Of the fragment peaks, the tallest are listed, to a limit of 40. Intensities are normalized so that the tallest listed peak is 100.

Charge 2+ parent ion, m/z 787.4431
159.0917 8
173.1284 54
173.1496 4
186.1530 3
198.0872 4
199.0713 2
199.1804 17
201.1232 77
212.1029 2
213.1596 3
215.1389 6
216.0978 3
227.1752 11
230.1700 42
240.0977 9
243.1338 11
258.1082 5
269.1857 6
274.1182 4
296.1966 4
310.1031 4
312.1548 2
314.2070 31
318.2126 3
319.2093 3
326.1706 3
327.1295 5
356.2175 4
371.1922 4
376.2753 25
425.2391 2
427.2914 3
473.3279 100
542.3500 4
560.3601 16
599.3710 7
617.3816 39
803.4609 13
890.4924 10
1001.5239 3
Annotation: {"159.0917": "imm. W", "173.1284": "a2", "198.0872": "internal QS-H2O", "199.1804": "internal II-CO", "201.1232": "b2", "213.1596": "internal VI", "215.1389": "internal IE-CO", "216.0978": "internal QS", "227.1752": "internal II", "230.1700": "tag ion", "240.0977": "internal EQ-H2O", "243.1338": "internal IE", "258.1082": "internal EQ", "274.1182": "internal SW", "296.1966": "b3-H2O", "314.2070": "b3", "356.2175": "internal IIE", "371.1922": "internal IEQ", "376.2753": "y1", "427.2914": "b4", "473.3279": "y2", "542.3500": "y3-H2O", "560.3601": "y3", "599.3710": "y4-H2O", "617.3816": "y4", "803.4609": "y5", "890.4924": "y6", "1001.5239": "y7-NH3"}
Ranked matches:
  TVIIEQSWGSPK[TMT6plex]	secure
PTMs: a TMT 6/10/11-plex tag on K12; Formula: C69[13C]4H117N16[15N]O21; Theoretical neutral mass: 1572.8714 Da; Precursor mass error: +0.1 ppm; Protein's organism: Mus musculus; Neutral mass: 1572.872 Da; Order not shown by the fragments: T1-V2, E5-Q6

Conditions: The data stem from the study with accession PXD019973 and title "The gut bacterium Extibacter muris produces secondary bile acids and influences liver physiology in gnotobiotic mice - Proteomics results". The sample was obtained from Mus musculus. For digestion, trypsin was used. The instrument was Q Exactive HF.